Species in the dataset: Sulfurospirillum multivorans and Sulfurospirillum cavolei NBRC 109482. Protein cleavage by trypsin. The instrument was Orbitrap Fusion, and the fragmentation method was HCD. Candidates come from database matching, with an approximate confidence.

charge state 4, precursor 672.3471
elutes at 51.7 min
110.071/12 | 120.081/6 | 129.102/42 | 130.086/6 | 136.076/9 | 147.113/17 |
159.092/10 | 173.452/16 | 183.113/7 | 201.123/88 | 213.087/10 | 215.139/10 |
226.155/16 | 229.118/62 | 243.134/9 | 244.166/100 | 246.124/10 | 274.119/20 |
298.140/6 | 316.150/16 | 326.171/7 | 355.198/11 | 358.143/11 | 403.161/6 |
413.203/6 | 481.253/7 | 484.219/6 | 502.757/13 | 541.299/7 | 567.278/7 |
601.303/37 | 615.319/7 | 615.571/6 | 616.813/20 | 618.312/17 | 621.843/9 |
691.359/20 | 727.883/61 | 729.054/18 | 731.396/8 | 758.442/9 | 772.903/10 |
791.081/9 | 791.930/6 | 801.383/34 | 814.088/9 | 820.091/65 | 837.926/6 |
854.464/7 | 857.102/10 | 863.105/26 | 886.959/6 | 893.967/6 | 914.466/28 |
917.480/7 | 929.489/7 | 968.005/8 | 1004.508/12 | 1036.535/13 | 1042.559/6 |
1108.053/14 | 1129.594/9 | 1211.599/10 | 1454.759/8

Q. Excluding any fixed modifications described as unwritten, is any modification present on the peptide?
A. No, there is none to report.

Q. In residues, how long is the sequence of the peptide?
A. 23 residues in total.

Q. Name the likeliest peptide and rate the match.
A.
#1 VESWIHTNHKPDISKLEAPMEPK (confident)

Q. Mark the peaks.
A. y1 (147.113), y2 (244.166), y5 (601.303), y7 (801.383), y8 (914.466), y9 (1042.559), y10 (1129.594), y11^2 (621.843), y13 (1454.759), y13^2 (727.883), y14^2 (791.930), y16^2 (917.480), y17^2 (968.005), y18^2 (1036.535), y18^3 (691.359), y19^3 (729.054), y20^3 (791.081), y21^3 (820.091), y22^3 (863.105), b2 (229.118), b3 (316.150), b5 (615.319), b10^2 (616.813), b15^2 (886.959), y1-H2O (129.102), y1-NH3 (130.086), y2-H2O (226.155), y3-H2O (355.198), b3-H2O (298.140), b4-H2O (484.219), a2 (201.123), PD internal (213.087), LE-CO internal (215.139), LE internal (243.134), SW-CO internal (246.124), SW internal (274.119), PDI internal (326.171), PME internal (358.143), ESW internal (403.161), PDIS internal (413.203), TNHK internal (481.253), PDISK internal (541.299), immonium H (110.071), immonium W (159.092)

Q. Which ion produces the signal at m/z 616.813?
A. Peak m/z 616.813 -> b10^2: the first 10 residues (VESWIHTNHK), charge 2+.

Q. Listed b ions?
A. b2, b3, b5, b10 and b15.